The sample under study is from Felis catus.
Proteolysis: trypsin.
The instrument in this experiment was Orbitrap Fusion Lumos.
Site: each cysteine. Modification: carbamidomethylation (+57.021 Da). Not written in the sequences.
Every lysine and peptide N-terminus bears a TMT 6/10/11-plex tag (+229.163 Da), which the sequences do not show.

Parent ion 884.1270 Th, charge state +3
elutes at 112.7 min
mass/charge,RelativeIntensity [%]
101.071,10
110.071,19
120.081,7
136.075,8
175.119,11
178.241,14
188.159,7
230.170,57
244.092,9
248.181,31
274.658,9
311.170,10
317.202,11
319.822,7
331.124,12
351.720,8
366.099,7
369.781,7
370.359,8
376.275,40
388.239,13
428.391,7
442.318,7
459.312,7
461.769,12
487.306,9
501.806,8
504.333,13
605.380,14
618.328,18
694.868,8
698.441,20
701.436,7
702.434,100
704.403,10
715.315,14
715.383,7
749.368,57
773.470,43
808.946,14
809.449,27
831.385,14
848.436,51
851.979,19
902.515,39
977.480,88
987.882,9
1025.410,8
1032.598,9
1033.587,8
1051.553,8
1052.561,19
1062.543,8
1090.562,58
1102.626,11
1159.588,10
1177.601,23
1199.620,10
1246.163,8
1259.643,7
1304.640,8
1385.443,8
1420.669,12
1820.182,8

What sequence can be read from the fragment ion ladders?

Given a precursor m/z of 884.1270 and a charge of 3+, the neutral mass equals 2649.359 Da.

y series, C-terminal end first, starting from the mass of water plus a proton (19.018):
y1 376.275: +357.257 = K(+229.16)
y2 504.333: +128.058 = Q
y3 605.380: +101.047 = T
y4 702.434: +97.054 = P
y5 773.470: +71.036 = A
y6 902.515: +129.045 = E
y8 1102.626: +200.111 = a gap that could be L/I + S, or T + V
From the final y ion to the whole peptide (MH+): 1547.74 = an unassigned stretch

The b ladder begins at 1.007 (a proton) and is read from the N-terminus:
b1 317.202: +316.195 = S with the terminal +229.16
b ion 618.328: +301.126 = a gap that could be D + W
b ion 749.368: +131.040 = M
b ion 848.436: +99.068 = V
b ion 977.480: +129.044 = E
b ion 1090.562: +113.082 = L/I
b ion 1177.601: +87.039 = S
b ion 1420.669: +243.068 = a gap that could be D + Q, or E + N

Across the two ladders, b 1420.669 to the complement of y 1102.626: 128.08 = Q

That gives S(301.126 Da)MVELS(243.068 Da)Q(200.111 Da)EAPTQK; these steps do not settle the rest. L is written for L/I.

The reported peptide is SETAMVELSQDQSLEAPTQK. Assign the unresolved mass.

301.126: ETA, 301.127 by calculation
243.068: QD, 243.086 by calculation
200.111: SL, 200.116 by calculation
Calculated mass 2649.357 Da; observed 2649.359 Da.

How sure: 99%
Labelled peaks:
y4 702.43
b7 977.48
b8 1090.56
intact tag 230.17
b5 749.37
b6 848.44
y5 773.47
y1 376.28
y6 902.52
b9 1177.60
b4 618.33
y3 605.38
y2 504.33
internal SQD 331.12
b11 1420.67
y8 1102.63
b1 317.20
b9-H2O 1159.59
imm. Q 101.07
y2-NH3 487.31
internal QD 244.09
y4 2+ 351.72